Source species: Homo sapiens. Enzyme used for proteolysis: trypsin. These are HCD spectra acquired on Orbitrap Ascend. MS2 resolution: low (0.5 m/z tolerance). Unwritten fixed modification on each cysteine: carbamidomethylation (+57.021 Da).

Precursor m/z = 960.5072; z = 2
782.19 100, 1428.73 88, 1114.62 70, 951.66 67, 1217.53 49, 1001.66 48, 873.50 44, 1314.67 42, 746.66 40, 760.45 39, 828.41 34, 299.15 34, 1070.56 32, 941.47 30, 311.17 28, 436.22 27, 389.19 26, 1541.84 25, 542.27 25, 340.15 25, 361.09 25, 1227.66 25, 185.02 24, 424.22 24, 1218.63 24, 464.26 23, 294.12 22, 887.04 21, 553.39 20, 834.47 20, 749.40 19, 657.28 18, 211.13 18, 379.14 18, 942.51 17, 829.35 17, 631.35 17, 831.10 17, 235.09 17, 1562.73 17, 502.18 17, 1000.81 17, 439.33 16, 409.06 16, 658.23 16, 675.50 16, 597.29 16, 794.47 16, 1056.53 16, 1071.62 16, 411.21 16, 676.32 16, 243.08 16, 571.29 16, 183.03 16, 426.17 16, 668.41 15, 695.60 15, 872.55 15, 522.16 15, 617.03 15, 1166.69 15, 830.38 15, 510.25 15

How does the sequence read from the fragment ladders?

The precursor at m/z 960.5072, charge 2+, has a neutral mass of 1919.000 Da.

y series | from C-terminus | start H2O + H+ (19.018):
y? 185.02: +166.00 = an open gap
y? 389.19: +204.17 = perhaps F + G, or G + M(+15.99) (order unknown)
y? 502.18: +112.99 = L/I
y? 631.35: +129.17 = E
y? 760.45: +129.10 = E
y? 873.50: +113.05 = L/I
y? 1001.66: +128.16 = K/Q
y? 1114.62: +112.96 = L/I
y? 1227.66: +113.04 = L/I
y? 1314.67: +87.01 = S
y? 1428.73: +114.06 = N
y? 1541.84: +113.11 = L/I
The last y ion falls 378.17 short of MH+, which corresponds to an open gap

Sequence with mass gaps: <gap 378.17>LNSLL(K/Q)LEEL<gap 204.17><gap 166.00>. L = Leu or Ile.

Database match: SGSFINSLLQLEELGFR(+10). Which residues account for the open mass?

378.17: SGSF, 378.154 by calculation
204.17: GF, 204.090 by calculation
166.00: R(+10), 166.109 by calculation
Total: 1919.003 Da calculated, 1919.000 Da from the precursor.

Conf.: 0.99
Ions assigned: 185.02 (y1) | 389.19 (y3) | 502.18 (y4) | 631.35 (y5) | 760.45 (y6) | 873.50 (y7) | 1001.66 (y8) | 1114.62 (y9) | 1227.66 (y10) | 1314.67 (y11) | 1428.73 (y12) | 1541.84 (y13) | 379.14 (b4) | 361.09 (b4-H2O) | 464.26 (a5) | 951.66 (parent-H2O++)